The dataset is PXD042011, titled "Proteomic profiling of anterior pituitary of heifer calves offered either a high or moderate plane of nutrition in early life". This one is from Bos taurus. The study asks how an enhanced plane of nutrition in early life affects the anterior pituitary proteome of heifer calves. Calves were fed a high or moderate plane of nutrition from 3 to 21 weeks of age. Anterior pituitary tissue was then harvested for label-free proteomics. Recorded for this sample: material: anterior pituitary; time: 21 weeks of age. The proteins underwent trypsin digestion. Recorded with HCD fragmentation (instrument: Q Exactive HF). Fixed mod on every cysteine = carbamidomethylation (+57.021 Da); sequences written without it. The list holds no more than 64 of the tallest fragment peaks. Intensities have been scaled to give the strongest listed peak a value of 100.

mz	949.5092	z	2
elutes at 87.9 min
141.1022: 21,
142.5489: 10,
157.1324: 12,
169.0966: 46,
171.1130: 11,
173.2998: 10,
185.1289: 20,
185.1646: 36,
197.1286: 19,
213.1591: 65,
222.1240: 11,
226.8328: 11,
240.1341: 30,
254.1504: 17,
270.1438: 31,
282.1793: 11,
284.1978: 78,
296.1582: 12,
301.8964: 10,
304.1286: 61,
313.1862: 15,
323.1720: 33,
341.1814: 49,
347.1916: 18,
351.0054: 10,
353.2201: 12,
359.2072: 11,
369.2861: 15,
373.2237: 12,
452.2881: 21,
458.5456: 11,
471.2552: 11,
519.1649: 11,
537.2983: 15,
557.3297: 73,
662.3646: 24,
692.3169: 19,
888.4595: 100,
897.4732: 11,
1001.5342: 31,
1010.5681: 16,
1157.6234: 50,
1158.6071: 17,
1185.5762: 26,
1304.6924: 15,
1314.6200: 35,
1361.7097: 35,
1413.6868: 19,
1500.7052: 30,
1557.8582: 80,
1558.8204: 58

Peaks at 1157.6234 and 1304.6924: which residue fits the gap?
The gap comes to 147.0690. The residue that fits is phenylalanine (F), residue mass 147.0684.

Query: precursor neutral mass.
From (m/z − 1.00728) × 2 we get 1897.004 Da.

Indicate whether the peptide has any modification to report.
The answer is no.

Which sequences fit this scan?
APATPVGFGVIPEGFVSPR (prob. 0.99)

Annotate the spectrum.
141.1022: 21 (a2),
142.5489: 10 (unknown),
157.1324: 12 (unknown),
169.0966: 46 (b2),
171.1130: 11 (unknown),
173.2998: 10 (unknown),
185.1289: 20 (unknown),
185.1646: 36 (internal VI-CO),
197.1286: 19 (internal PV),
213.1591: 65 (internal VI),
222.1240: 11 (b3-H2O),
226.8328: 11 (unknown),
240.1341: 30 (b3),
254.1504: 17 (internal PVG),
270.1438: 31 (internal PAT),
282.1793: 11 (unknown),
284.1978: 78 (unknown),
296.1582: 12 (unknown),
301.8964: 10 (unknown),
304.1286: 61 (unknown),
313.1862: 15 (a4),
323.1720: 33 (b4-H2O),
341.1814: 49 (b4),
347.1916: 18 (unknown),
351.0054: 10 (unknown),
353.2201: 12 (unknown),
359.2072: 11 (y3),
369.2861: 15 (unknown),
373.2237: 12 (unknown),
452.2881: 21 (unknown),
458.5456: 11 (unknown),
471.2552: 11 (unknown),
519.1649: 11 (unknown),
537.2983: 15 (b6),
557.3297: 73 (unknown),
662.3646: 24 (y6),
692.3169: 19 (unknown),
888.4595: 100 (y8),
897.4732: 11 (b10),
1001.5342: 31 (y9),
1010.5681: 16 (b11),
1157.6234: 50 (y11),
1158.6071: 17 (unknown),
1185.5762: 26 (unknown),
1304.6924: 15 (y12),
1314.6200: 35 (unknown),
1361.7097: 35 (y13),
1413.6868: 19 (unknown),
1500.7052: 30 (unknown),
1557.8582: 80 (y15),
1558.8204: 58 (unknown)

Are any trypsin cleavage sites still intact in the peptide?
No.